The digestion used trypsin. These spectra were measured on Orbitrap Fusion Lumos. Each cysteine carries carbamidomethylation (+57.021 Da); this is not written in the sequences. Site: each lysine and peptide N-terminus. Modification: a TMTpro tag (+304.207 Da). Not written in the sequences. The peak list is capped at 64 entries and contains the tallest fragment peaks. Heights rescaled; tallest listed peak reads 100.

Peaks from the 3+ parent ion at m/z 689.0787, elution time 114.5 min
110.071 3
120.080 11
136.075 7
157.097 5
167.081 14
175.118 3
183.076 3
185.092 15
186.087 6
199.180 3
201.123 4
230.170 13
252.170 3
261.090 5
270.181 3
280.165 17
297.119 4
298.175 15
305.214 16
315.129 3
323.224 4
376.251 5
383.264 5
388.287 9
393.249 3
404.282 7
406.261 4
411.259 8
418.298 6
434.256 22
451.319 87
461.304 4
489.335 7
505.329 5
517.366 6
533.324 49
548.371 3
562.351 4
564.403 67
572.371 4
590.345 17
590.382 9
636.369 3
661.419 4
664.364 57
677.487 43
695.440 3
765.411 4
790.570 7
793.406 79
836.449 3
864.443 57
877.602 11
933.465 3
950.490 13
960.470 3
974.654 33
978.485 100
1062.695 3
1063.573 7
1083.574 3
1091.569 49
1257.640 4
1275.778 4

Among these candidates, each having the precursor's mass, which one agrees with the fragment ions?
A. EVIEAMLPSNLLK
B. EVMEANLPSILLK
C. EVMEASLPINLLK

B, EVMEANLPSILLK. Matches (b and y ions) = 5 for A, 13 for B and 8 for C.

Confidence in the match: secure
Peak assignments:
- y1, 451.319
- y2, 564.403
- y3, 677.487
- y4, 790.570
- y5, 877.602
- y6, 974.654
- b1, 434.256
- b2, 533.324
- b3, 664.364
- b4, 793.406
- b5, 864.443
- b6, 978.485
- b7, 1091.569
- b6-H2O, 960.470
- b9-H2O, 1257.640
- a1, 406.261
- a2, 505.329
- a3, 636.369
- a4, 765.411
- a5, 836.449
- a6, 950.490
- a7, 1063.573
- internal-PS-CO, 157.097
- internal-PS-H2O, 167.081
- internal-PS, 185.092
- internal-AN, 186.087
- internal-SI, 201.123
- internal-ME, 261.090
- internal-LPS-H2O, 280.165
- internal-EAN-H2O, 297.119
- internal-LPS, 298.175
- internal-EAN, 315.129
- internal-LPSI, 411.259
- tag ion, 305.214